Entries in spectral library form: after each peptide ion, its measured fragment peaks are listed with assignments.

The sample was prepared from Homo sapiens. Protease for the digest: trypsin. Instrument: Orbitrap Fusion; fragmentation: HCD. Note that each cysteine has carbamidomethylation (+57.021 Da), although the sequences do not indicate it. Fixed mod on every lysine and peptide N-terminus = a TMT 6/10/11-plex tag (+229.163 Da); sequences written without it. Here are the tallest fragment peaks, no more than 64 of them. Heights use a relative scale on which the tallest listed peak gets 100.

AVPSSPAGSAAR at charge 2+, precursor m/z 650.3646
1) (141.102 4)
2) (158.092 11) = y1-17
3) (160.952 3)
4) (173.149 5)
5) (175.119 32) = y1
6) (176.159 4)
7) (185.846 3)
8) (186.150 3)
9) (226.117 4) = int. PAG
10) (226.282 16)
11) (229.130 8) = y2-17
12) (230.170 66) = cleaved tag
13) (248.180 15)
14) (254.113 4)
15) (273.212 30) = a1
16) (295.139 4)
17) (300.217 3)
18) (301.206 91) = b1
19) (313.150 4) = int. SPAG
20) (372.280 28) = a2
21) (376.277 9)
22) (384.723 4)
23) (400.275 56) = b2
24) (509.290 5)
25) (531.258 3)
26) (532.275 4) = y6
27) (551.335 4)
28) (560.661 3)
29) (561.285 3)
30) (566.350 3) = b4-18
31) (569.300 4)
32) (579.329 4)
33) (584.359 8) = b4
34) (612.312 8) = y7-17
35) (629.343 10) = y7
36) (641.355 4) = p-18^2
37) (645.310 5)
38) (653.383 8) = b5-18
39) (671.388 20) = b5
40) (672.400 5)
41) (716.367 4) = y8
42) (803.401 7) = y9
43) (839.473 4) = b7
44) (870.442 4)
45) (882.442 8) = y10-18
46) (883.433 10) = y10-17
47) (896.512 3) = b8
48) (900.452 100) = y10
49) (999.528 13) = y11
50) (1054.558 4) = b10
51) (1070.561 11)
52) (1124.551 4)
53) (1125.597 5) = b11
54) (1126.583 5)
55) (1127.573 4)
56) (1141.584 13)
57) (1142.589 39)
Reliability: very high

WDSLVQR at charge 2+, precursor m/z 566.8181
1) (120.080 9)
2) (136.074 4)
3) (147.797 4)
4) (154.061 6)
5) (158.092 17) = y1-17
6) (159.091 9) = Imm-W
7) (173.148 10)
8) (175.118 100) = y1
9) (175.155 5)
10) (186.151 9)
11) (188.158 11)
12) (226.118 7)
13) (226.277 25)
14) (228.133 10) = int. VQ
15) (230.169 82) = cleaved tag
16) (248.180 11)
17) (268.139 12)
18) (269.124 16)
19) (286.149 24) = y2-17
20) (303.175 10) = y2
21) (316.146 6)
22) (368.192 4)
23) (376.271 6)
24) (385.218 4) = y3-17
25) (388.254 8) = a1
26) (402.247 6) = y3
27) (415.218 5) = int. DSLV
28) (416.247 13) = b1
29) (459.291 5)
30) (515.325 6) = y4
31) (531.274 49) = b2
32) (584.343 6) = y5-18
33) (590.315 7) = a3
34) (600.291 9) = b3-18
35) (602.360 76) = y5
36) (618.306 64) = b3
37) (703.398 27) = a4
38) (713.374 10) = b4-18
39) (717.391 22) = y6
40) (731.389 91) = b4
41) (802.472 8)
42) (830.454 29) = b5
43) (903.466 16)
44) (957.490 7)
45) (958.497 15)
46) (959.481 11)
47) (974.504 35)
48) (975.507 42)
49) (976.512 43)
50) (977.511 50)
51) (978.509 59)
Reliability: very high

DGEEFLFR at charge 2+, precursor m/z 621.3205
1) (120.080 64) = Imm-F
2) (136.075 8)
3) (158.091 17) = y1-17
4) (159.092 6)
5) (173.149 7)
6) (175.118 55) = y1
7) (175.156 3)
8) (186.152 6)
9) (187.071 4)
10) (188.159 5)
11) (190.097 11)
12) (226.261 14)
13) (230.140 5)
14) (230.169 100) = cleaved tag
15) (231.170 3)
16) (233.165 6)
17) (248.181 15)
18) (261.158 5)
19) (273.211 4)
20) (277.117 3)
21) (305.159 18) = y2-17
22) (316.112 6) = int. GEE
23) (322.187 7) = y2
24) (345.194 13) = b1
25) (365.238 26)
26) (376.275 5)
27) (393.233 71)
28) (418.245 4) = y3-17
29) (435.273 5) = y3
30) (457.291 4)
31) (478.322 9)
32) (491.281 5)
33) (503.266 7) = a3
34) (505.327 3)
35) (506.316 45)
36) (523.345 12)
37) (531.258 18) = b3
38) (549.358 28)
39) (582.337 14) = y4
40) (582.826 3)
41) (619.348 3)
42) (632.301 11)
43) (660.300 56) = b4
44) (666.334 5)
45) (675.362 5)
46) (711.384 7) = y5
47) (779.374 16) = a5
48) (806.378 4)
49) (807.370 54) = b5
50) (838.474 3)
51) (840.428 4) = y6
52) (892.455 7) = a6
53) (897.445 34) = y7
54) (920.451 19) = b6
55) (952.562 4)
56) (995.452 4)
57) (1012.471 10)
58) (1066.491 5)
59) (1067.494 8)
60) (1069.502 6)
61) (1083.510 17)
62) (1084.508 18)
63) (1086.514 21)
64) (1087.514 26)
Reliability: very high

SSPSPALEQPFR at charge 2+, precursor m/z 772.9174
1) (120.081 10) = Imm-F
2) (158.092 10) = y1-17
3) (169.097 13) = int. PA
4) (173.149 12)
5) (175.119 41) = y1
6) (175.157 12)
7) (186.153 12)
8) (188.159 10)
9) (217.134 12) = int. PF-28
10) (226.256 33)
11) (226.288 21)
12) (230.170 100) = cleaved tag
13) (245.129 9) = int. PF
14) (248.181 8)
15) (258.109 8) = int. EQ
16) (262.156 11)
17) (289.207 21) = a1
18) (305.161 21) = y2-17
19) (317.202 58) = b1
20) (343.188 7)
21) (376.236 34) = a2
22) (378.708 6)
23) (386.221 10) = b2-18
24) (392.243 7)
25) (402.214 49) = y3-17
26) (404.234 50) = b2
27) (411.222 10) = int. PALE
28) (419.240 32) = y3
29) (479.256 8) = y8^2
30) (512.261 10)
31) (529.293 11)
32) (530.271 11) = y4-17
33) (539.282 15) = int. PALEQ
34) (547.296 49) = y4
35) (560.323 15)
36) (570.305 8) = b4-18
37) (588.327 37)
38) (723.370 8)
39) (728.417 18) = a6
40) (756.408 54) = b6
41) (763.917 8) = p-18^2
42) (764.409 12) = p-17^2
43) (869.487 25) = b7
44) (870.478 6)
45) (957.512 37) = y8
46) (970.544 7) = a8
47) (971.538 8) = a8 isotope
48) (998.533 36) = b8
49) (1015.577 8)
50) (1044.545 15) = y9
51) (1098.594 8) = a9
52) (1126.592 22) = b9
53) (1127.581 9)
54) (1141.597 81) = y10
55) (1228.626 42) = y11
56) (1315.666 30)
57) (1369.714 8)
58) (1370.703 16) = b11
59) (1371.677 8)
60) (1372.693 18)
61) (1386.714 36)
62) (1387.700 79)
63) (1388.703 84)
64) (1390.696 57)
Reliability: very high